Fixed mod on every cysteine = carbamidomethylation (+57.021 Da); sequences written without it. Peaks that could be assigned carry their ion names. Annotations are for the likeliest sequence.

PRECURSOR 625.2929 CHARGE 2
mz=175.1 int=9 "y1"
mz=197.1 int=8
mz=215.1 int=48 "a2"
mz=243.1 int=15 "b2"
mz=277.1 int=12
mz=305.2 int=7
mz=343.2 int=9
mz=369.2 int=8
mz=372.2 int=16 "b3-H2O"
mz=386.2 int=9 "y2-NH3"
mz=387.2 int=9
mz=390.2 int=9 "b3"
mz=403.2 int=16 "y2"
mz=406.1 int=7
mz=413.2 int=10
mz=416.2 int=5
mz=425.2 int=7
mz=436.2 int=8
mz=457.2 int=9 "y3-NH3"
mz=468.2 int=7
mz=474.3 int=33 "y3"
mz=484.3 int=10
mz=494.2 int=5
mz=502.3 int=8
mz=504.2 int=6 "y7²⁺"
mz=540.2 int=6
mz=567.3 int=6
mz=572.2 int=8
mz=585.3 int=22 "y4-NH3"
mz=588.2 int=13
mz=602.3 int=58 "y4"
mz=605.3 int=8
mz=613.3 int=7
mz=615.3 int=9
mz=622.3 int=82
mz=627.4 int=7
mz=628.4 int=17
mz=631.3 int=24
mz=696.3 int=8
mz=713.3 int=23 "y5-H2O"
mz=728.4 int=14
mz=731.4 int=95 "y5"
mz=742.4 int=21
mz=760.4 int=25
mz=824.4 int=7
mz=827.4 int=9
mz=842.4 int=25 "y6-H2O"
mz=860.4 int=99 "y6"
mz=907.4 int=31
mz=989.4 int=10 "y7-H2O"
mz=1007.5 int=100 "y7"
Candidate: ELFEEQAK(succ)R
Reliability: 90%
Monoisotopic mass: 1248.5986 Da | Intensity explained: 59% | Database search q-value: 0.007

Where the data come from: Proteolysis was carried out with trypsin. Fragment m/z values are accurate only to about 0.5.